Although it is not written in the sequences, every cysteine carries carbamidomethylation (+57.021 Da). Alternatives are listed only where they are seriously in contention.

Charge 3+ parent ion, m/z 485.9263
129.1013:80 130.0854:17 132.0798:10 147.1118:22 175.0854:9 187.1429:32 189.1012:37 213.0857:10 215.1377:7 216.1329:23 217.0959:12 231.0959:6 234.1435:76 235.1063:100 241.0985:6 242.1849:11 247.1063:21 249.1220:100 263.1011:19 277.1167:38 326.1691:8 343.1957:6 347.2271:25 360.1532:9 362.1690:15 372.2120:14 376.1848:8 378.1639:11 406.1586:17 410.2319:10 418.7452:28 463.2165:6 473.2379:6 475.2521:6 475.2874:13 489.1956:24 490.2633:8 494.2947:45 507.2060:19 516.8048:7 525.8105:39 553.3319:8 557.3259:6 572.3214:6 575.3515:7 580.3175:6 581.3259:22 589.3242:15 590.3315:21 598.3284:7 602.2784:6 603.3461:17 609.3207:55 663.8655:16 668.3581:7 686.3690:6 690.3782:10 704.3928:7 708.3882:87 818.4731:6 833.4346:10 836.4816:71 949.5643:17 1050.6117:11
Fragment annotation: no assignments
ID: no reliable match
Observed mass: 1454.757 Da

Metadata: The sample was prepared from Mus musculus. Experimental condition: material: neutrophils; treatment: fMLP; bait GST-Rac1-G15A; extract: GST-Rac1-G15A pull-down, high-pH reversed-phase fractions. Protease used: trypsin. Instrument: Orbitrap Fusion Lumos; fragmentation: HCD.